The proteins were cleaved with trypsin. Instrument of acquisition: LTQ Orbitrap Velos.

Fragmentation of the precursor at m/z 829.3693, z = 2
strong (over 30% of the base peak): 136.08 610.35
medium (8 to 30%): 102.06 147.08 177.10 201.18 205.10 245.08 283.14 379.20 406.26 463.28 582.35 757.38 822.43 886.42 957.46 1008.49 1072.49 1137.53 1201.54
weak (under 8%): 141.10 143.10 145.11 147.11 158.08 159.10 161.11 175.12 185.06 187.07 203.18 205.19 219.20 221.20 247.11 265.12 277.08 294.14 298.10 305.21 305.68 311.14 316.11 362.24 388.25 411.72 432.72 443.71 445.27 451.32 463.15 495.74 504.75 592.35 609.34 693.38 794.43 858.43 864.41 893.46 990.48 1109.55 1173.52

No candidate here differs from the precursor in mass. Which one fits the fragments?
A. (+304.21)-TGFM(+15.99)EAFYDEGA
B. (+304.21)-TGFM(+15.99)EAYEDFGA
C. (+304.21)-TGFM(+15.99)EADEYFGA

C, which is (+304.21)-TGFM(+15.99)EADEYFGA.

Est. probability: 99%
Assignments: y2 +GA 147.08 | y3 +F 294.14 | b1 +(+304.21)-T 406.26 | b2 +G 463.28 | b3 +F 610.35 | b4 +M(+15.99) 757.38 | b5 +E 886.42 | b6 +A 957.46 | b7 +D 1072.49 | b8 +E 1201.54 | b2-H2O 445.27 | b3-H2O 592.35 | b4-CH4SO 693.38 | b5-CH4SO 822.43 | b6-CH4SO 893.46 | b7-CH4SO 1008.49 | b8-CH4SO 1137.53 | a3 582.35 | a5 858.43 | internal GF-CO 177.10 | internal AD 187.07 | internal GF 205.10 | internal DE 245.08 | internal M(+15.99)E 277.08 | internal YF-CO 283.14 | internal EAD-H2O 298.10 | internal YF 311.14 | internal EAD 316.11 | internal M(+15.99)EAD 463.15 | immonium E 102.06 | immonium Y 136.08